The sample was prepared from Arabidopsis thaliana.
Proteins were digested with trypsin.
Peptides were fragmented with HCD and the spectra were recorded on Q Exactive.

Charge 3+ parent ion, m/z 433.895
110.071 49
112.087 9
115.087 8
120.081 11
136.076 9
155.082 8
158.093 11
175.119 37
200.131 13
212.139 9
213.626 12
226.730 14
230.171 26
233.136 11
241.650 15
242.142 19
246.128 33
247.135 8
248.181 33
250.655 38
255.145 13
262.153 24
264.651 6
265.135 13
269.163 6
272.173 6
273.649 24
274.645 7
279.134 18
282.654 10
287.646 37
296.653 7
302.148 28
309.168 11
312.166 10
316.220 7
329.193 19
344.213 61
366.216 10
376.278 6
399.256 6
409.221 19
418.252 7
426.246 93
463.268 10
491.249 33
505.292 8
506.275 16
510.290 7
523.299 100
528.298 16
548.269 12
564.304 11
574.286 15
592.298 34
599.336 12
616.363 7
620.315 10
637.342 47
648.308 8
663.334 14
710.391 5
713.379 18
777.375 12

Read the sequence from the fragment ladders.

The precursor is at m/z 433.895, its charge is 3+, and its neutral mass is 1298.663 Da.

Beginning at water plus a proton (19.018), read the y ions from the C-terminus:
y1 175.119: +156.101 = R
y2 272.173: +97.054 = P
y3 329.193: +57.020 = G
y4 426.246: +97.053 = P
y5 523.299: +97.053 = P
y6 637.342: +114.043 = N
What remains between the final y ion and the whole peptide (MH+)? 662.33 = a gap of unknown composition

The b ladder begins at 1.007 (a proton) and is read from the N-terminus:
b1 344.213: +343.206 = N with the terminal +229.16
b2 491.249: +147.036 = M(+15.99)
b3 592.298: +101.049 = T
b4 663.334: +71.036 = A
b5 777.375: +114.041 = N

[+229.1629]-NM[+15.9949]TANPPGPR matches; calculated mass 1298.660 Da.

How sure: 90%
Ions assigned:
| m/z | ion |
|---|---|
| 175.119 | y1 |
| 272.173 | y2 |
| 329.193 | y3 |
| 426.246 | y4 |
| 213.626 | y4 2+ |
| 523.299 | y5 |
| 262.153 | y5 2+ |
| 637.342 | y6 |
| 344.213 | b1 |
| 491.249 | b2 |
| 592.298 | b3 |
| 663.334 | b4 |
| 777.375 | b5 |
| 158.093 | y1-NH3 |
| 255.145 | y2-NH3 |
| 312.166 | y3-NH3 |
| 409.221 | y4-NH3 |
| 506.275 | y5-NH3 |
| 620.315 | y6-NH3 |
| 528.298 | b3-CH4SO |
| 574.286 | b3-H2O |
| 599.336 | b4-CH4SO |
| 713.379 | b5-CH4SO |
| 316.220 | a1 |
| 564.304 | a3 |
| 155.082 | int. PG |
| 112.087 | Imm-R-NH3 |
| 230.171 | whole tag |